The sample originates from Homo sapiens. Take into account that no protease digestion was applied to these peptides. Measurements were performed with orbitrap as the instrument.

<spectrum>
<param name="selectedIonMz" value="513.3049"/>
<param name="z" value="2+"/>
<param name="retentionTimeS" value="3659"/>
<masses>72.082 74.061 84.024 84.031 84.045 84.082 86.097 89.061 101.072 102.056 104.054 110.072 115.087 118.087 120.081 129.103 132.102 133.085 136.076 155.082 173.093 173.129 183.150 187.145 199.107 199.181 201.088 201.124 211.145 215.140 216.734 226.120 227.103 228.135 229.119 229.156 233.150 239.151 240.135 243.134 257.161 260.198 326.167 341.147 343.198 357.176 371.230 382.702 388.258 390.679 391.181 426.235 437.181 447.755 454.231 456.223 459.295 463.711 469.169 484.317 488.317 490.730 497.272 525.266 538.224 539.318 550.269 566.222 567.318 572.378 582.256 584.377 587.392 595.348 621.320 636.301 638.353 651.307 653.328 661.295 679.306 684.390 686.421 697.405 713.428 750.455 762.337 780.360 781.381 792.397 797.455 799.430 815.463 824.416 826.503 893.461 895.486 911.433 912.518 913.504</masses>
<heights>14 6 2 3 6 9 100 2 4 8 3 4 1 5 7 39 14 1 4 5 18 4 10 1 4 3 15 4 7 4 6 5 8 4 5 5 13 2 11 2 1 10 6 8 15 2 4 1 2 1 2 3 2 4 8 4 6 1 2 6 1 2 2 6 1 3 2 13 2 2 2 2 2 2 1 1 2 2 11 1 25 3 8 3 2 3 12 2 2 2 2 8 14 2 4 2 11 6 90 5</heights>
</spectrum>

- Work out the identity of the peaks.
  y1+ +L (132.102), y2+ +K (260.198), y3+ +Q (388.258), y4+ +A (459.295), y5+ +L (572.378), y6+ +N (686.421), y7+ +E (815.463), y8+ +P (912.518), b2+ +LP (211.145), b4+ +EN (454.231), b5+ +L (567.318), b6+ +A (638.353), b8++ +QK (447.755), y3-NH3+ (371.230), y7-H2O+ (797.455), y8-NH3+ (895.486), b6-NH3+ (621.320), a2+ (183.150), a4+ (426.235), a5+ (539.318), int PE-CO (199.107), int PE (227.103), int NL (228.135), int QK (257.161), int PEN (341.147), int ENL (357.176), int PENLA (525.266), int PENLAQ (653.328), E-H2O immonium (84.045), K-NH3 immonium (84.082), L/I immonium (86.097), Q immonium (101.072), E immonium (102.056)

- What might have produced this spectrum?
  LPENLAQKL
Est. probability: 99%